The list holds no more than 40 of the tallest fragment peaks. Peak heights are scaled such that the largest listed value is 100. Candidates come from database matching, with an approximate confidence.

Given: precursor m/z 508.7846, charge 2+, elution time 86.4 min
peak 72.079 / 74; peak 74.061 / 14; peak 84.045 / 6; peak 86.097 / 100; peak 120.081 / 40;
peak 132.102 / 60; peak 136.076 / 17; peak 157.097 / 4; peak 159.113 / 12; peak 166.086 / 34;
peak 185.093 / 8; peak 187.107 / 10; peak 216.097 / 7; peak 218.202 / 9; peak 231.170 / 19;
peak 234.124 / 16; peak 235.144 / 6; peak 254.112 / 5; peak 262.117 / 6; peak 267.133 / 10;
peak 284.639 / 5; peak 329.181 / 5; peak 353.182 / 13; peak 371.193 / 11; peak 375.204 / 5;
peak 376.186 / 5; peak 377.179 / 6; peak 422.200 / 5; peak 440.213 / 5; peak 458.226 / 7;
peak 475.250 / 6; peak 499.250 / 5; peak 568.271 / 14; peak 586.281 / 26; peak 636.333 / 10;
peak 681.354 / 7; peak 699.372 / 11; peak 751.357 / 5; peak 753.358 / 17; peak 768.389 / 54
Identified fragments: {"132.102": "y_1+", "231.170": "y_2+", "185.093": "b_2+", "371.193": "b_4+", "458.226": "b_5+", "586.281": "b_6+", "699.372": "b_7+", "254.112": "b_3-H2O+", "353.182": "b_4-H2O+", "440.213": "b_5-H2O+", "568.271": "b_6-H2O+", "681.354": "b_7-H2O+", "768.389": "b_8-H2O+", "157.097": "a_2+", "159.113": "internal-SV-CO", "187.107": "internal-SV", "216.097": "internal-SQ", "329.181": "internal-SQL", "499.250": "internal-PSVSQ", "72.079": "imm V", "84.045": "imm Q-NH3", "86.097": "imm L/I"}
Matches:
- SPSVSQLSVL | 0.99
Mods: none; Mass error: -0.3 ppm; Backbone bonds with an ion: 7 of 9; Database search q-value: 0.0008; From protein: Melanoma antigen preferentially expressed in tumors (PRAME, P78395); Residues: 345-354

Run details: Biological source: Homo sapiens. Conditions of this sample: extract: MHC class I immunoprecipitated peptides. Enzyme: none (no digestion step). Note that the instrument was orbitrap.